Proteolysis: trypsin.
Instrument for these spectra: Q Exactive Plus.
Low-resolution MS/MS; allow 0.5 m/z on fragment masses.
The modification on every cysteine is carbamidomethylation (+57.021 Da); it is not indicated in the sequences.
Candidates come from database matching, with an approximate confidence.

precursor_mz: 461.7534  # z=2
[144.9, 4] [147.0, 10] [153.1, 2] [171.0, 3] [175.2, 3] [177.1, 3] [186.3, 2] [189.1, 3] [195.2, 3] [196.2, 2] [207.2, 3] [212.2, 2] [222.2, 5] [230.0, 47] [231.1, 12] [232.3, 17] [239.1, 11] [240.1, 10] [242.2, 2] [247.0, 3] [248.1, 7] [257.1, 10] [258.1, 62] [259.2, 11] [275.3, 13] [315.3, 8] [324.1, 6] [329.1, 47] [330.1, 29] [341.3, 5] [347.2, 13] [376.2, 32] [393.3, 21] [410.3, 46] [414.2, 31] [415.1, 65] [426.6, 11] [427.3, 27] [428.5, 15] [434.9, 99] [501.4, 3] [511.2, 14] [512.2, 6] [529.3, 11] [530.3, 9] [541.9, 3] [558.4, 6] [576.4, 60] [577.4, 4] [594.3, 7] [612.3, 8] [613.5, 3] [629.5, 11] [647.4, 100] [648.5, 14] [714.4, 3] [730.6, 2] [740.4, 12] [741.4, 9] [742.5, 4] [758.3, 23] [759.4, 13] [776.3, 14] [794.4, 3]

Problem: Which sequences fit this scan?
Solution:
  QFALSTQK - secure, 99%

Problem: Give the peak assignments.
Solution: 147.0 (y1), 275.3 (y2), 376.2 (y3), 232.3 (y4(2+)), 576.4 (y5), 647.4 (y6), 794.4 (y7), 347.2 (b3), 776.3 (b7), 257.1 (y2-H2O), 558.4 (y5-H2O), 258.1 (b2-H2O), 329.1 (b3-H2O), 529.3 (b5-H2O), 758.3 (b7-H2O), 248.1 (a2), 577.4 (y5 isotope), 648.5 (y6 isotope)